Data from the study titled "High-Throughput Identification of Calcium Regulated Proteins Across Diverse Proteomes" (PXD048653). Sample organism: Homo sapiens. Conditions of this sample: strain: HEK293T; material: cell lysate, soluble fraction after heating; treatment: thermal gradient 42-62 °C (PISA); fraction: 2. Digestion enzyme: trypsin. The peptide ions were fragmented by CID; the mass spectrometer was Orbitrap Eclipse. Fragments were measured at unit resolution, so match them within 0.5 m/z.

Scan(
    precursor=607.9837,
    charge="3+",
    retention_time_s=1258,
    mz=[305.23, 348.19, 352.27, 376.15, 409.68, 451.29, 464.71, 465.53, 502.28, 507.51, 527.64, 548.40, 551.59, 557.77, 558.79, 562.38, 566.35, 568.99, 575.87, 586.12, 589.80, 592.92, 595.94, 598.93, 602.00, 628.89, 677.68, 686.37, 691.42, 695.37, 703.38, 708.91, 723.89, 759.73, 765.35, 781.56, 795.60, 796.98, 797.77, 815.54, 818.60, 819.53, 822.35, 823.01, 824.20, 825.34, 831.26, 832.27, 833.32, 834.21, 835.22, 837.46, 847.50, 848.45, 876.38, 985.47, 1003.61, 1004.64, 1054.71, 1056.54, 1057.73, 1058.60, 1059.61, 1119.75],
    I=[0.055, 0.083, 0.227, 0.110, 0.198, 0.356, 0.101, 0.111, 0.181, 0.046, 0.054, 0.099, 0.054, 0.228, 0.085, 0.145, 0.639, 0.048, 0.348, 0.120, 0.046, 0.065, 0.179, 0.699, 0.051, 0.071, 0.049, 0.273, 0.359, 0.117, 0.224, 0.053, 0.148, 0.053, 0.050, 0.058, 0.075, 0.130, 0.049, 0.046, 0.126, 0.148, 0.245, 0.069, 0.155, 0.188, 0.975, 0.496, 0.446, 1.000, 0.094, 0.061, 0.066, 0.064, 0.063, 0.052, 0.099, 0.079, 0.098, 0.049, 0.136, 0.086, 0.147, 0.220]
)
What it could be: {"[+304.2071]-AWEQGQDHDK[+304.2071]": "99%"}
PTMs: a TMTpro tag on the N-terminus and a TMTpro tag on K10 | Chemical formula: C67[13C]14H122N18[15N]4O25 | Mass error: -0.5 ppm | Bonds covered: 9 of 9 | Source protein: Cell division cycle-associated protein 3 (CDCA3, Q99618) | Residues: 249-258 | Neutral mass: 1820.929 Da | Residues the ladder does not order: none
Explained peaks:
348.19  a1
352.27  y3^2
376.15  b1
451.29  y1
502.28  y6^2
548.40  y2-H2O
562.38  b2
566.35  y2
628.89  b8^2
686.37  b9^2 or y3-NH3
691.42  b3
703.38  y3
723.89  y9^2
818.60  y4
819.53  b4
876.38  b5
1003.61  y6
1119.75  b7